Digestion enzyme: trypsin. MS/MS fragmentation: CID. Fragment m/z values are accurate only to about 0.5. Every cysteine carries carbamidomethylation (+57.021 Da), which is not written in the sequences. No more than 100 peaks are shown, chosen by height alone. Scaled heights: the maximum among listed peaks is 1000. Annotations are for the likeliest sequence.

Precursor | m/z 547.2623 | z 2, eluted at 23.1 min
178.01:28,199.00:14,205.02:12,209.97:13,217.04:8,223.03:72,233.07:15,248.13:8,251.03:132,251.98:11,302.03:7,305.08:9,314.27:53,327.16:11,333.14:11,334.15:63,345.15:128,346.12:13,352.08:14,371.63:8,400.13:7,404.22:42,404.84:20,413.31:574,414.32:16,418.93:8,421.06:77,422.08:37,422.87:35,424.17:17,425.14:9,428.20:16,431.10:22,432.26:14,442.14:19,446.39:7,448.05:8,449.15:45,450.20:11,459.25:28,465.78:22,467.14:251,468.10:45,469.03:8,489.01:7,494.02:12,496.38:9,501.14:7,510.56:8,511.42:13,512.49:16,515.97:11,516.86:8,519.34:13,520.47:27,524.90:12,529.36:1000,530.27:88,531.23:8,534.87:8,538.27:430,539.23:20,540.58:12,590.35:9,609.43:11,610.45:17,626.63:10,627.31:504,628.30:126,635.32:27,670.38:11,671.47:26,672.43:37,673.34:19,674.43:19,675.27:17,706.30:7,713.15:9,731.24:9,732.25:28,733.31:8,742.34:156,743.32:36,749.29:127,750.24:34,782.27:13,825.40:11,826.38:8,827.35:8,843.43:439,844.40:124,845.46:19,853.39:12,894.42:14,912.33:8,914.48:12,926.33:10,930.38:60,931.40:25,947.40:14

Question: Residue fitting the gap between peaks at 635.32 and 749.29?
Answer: A residue mass of 114.04, that of asparagine (N), matches the observed gap of 113.97.

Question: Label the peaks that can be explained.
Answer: 223.03 [a2]; 251.03 [b2]; 314.27 [y6^2]; 334.15 [b3-H2O]; 345.15 [y3]; 413.31 [y8-H2O^2]; 449.15 [b4-H2O]; 450.20 [b4-H2O isotope]; 459.25 [y4]; 465.78 [y9^2]; 467.14 [b4]; 468.10 [b4 isotope]; 530.27 [y5]; 531.23 [y5 isotope]; 538.27 [parent-H2O^2]; 627.31 [y6]; 628.30 [y6 isotope]; 635.32 [b6]; 732.25 [b7-NH3]; 733.31 [b7-NH3 isotope]; 742.34 [y7]; 743.32 [y7 isotope]; 749.29 [b7]; 750.24 [b7 isotope]; 843.43 [y8]; 844.40 [y8 isotope]

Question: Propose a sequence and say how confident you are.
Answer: {"YSTDPANPTK": "99%"}

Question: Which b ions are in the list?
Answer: b2, b4, b6 and b7.